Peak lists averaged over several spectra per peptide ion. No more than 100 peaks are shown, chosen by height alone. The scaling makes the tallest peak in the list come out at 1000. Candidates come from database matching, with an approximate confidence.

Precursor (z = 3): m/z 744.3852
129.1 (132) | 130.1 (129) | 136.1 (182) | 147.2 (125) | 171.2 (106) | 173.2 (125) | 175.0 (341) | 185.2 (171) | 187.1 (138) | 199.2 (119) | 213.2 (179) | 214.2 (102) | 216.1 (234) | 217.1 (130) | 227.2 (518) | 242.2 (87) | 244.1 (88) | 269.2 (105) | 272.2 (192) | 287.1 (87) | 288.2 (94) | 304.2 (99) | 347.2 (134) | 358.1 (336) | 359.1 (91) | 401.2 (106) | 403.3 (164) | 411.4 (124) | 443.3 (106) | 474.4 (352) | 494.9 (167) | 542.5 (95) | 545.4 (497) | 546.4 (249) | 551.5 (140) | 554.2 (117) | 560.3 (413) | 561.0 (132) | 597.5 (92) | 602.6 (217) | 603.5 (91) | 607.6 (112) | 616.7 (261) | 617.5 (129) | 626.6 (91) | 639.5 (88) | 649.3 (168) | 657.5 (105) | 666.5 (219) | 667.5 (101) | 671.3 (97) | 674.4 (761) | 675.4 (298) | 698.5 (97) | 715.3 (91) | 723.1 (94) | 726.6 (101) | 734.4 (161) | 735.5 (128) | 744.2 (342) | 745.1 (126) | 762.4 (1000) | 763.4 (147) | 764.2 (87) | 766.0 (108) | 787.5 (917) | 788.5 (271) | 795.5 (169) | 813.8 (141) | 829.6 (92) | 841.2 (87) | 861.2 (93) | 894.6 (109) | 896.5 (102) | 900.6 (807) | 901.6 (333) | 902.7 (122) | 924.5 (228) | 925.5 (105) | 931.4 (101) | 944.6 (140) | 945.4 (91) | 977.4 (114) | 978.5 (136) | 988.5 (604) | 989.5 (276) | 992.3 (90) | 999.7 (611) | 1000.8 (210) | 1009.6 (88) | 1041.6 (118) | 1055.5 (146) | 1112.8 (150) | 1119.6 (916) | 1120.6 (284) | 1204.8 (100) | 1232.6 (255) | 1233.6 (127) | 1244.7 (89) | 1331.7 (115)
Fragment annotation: 175.0 [y1]; 403.3 [y3]; 474.4 [y4]; 545.4 [y5]; 674.4 [y6]; 787.5 [y7]; 900.6 [y8]; 999.7 [y9]; 1112.8 [y10]; 649.3 [b5]; 762.4 [b6]; 988.5 [b8]; 494.9 [b8++]; 1119.6 [b9]; 560.3 [b9++]; 1232.6 [b10]; 1331.7 [b11]; 666.5 [b11++]; 723.1 [b12++]; 551.5 [b9-H2O++]; 734.4 [a6]; 287.1 [b2-NH3 or y2-NH3]; 304.2 [y2 or b2]; 675.4 [y6 isotope]; 763.4 [b6 isotope]; 788.5 [y7 isotope]; 901.6 [y8 isotope]; 989.5 [b8 isotope]; 1000.8 [y9 isotope]; 1120.6 [b9 isotope]; 1233.6 [b10 isotope]
Possible identities:
  RM[Oxidation]EESIPEMIVLLEAAVER (99%)
PTMs: oxidation on M2
Molecular formula: C95H163N25O32S2
Explained intensity: 54%
Bond coverage: 12 of 18
Residues the ladder does not order: R1-S5, P7-E8, V17-E18

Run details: Species sampled: Zea mays. Fragmentation = HCD. Fragment tolerance: 0.5 m/z.